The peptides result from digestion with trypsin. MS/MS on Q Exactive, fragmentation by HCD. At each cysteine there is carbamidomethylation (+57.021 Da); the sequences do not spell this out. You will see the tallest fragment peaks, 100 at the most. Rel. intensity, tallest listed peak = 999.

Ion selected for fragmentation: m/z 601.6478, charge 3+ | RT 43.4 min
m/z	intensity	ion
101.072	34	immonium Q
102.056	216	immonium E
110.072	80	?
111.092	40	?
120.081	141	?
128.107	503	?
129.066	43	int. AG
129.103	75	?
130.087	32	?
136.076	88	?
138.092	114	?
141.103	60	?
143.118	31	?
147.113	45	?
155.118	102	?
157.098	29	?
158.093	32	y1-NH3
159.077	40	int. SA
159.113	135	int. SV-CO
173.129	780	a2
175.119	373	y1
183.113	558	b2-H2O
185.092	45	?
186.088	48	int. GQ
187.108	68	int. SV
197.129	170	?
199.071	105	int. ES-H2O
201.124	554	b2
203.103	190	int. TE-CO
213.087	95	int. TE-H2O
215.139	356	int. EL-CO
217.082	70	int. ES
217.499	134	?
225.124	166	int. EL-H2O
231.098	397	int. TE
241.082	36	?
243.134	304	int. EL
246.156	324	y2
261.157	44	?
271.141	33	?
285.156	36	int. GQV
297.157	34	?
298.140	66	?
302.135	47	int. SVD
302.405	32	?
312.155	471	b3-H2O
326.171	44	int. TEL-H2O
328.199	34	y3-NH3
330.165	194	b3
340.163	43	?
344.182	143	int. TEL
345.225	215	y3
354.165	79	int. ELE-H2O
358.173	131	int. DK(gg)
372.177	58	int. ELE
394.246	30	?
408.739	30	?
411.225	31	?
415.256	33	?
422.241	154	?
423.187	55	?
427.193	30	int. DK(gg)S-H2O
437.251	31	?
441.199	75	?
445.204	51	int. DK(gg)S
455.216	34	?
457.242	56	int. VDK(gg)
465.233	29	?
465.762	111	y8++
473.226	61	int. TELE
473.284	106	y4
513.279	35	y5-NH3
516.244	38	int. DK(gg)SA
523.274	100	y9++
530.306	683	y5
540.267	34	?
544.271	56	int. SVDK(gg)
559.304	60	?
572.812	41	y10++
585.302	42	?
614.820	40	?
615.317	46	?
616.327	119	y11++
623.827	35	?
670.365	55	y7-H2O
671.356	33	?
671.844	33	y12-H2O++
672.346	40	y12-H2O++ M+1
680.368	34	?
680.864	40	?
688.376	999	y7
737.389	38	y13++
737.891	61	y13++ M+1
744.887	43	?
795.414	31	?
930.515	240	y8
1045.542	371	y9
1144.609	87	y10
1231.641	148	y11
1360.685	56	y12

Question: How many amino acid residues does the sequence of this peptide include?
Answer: A total of 16 residues.

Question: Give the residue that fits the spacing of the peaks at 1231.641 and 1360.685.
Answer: They sit 129.044 apart, and that matches glutamate (E) (residue mass 129.043).

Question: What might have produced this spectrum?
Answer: VTELESVDK(gg)SAGQVAR
Probability correct: 99%

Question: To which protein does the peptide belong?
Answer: TNF receptor-associated factor 3 (TRAF3, Q13114), residues 361 to 376.

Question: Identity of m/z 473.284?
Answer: Identity of m/z 473.284: y4 - the last 4 residues (QVAR), charge 1+.

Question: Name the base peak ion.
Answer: Assignment for m/z 688.376: y7, i.e. the last 7 residues (SAGQVAR), charge 1+.